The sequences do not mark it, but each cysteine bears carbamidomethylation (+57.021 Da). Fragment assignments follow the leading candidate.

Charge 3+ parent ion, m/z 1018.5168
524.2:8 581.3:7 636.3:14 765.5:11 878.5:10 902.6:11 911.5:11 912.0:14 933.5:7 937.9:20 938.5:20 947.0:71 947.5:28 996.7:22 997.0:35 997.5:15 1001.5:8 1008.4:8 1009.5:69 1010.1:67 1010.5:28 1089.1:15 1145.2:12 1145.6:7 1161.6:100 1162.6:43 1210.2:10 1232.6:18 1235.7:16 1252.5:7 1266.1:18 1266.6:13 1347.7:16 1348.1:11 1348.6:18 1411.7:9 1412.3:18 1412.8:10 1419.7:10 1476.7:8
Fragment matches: {"636.3": "y5+", "765.5": "y6+ +E", "878.5": "y7+ +I", "1161.6": "y10+ +PGE", "581.3": "y10++", "1232.6": "y11+ +A", "933.5": "y28+++", "1008.4": "b11+", "1235.7": "b14+ +GGL", "1348.6": "b15+ +L", "1419.7": "b16+ +A", "912.0": "b20++", "947.0": "b21++ +A", "1145.2": "b25++", "1266.1": "b27++ +EL", "1347.7": "b28++ +Y", "1411.7": "b29++ +Q", "902.6": "b20-H2O++", "937.9": "b21-H2O++", "1162.6": "y10+ isotope"}
ID: ALAAGAHSVMVGGLLAGTDEAPGEIELYQGR (fairly confident, 90%)
Mods: none
Monoisotopic mass: 3052.5288 Da
Precursor mass error: -0.1 ppm
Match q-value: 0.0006
Protein's organism: Acidithiobacillus caldus
Precursor neutral mass: 3052.529 Da

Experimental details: Taxonomy: Acidithiobacillus caldus. The sample: material: planktonic cells. Protein cleavage by trypsin. MS used: LTQ Orbitrap Elite. Fragments were measured at unit resolution, so match them within 0.5 m/z.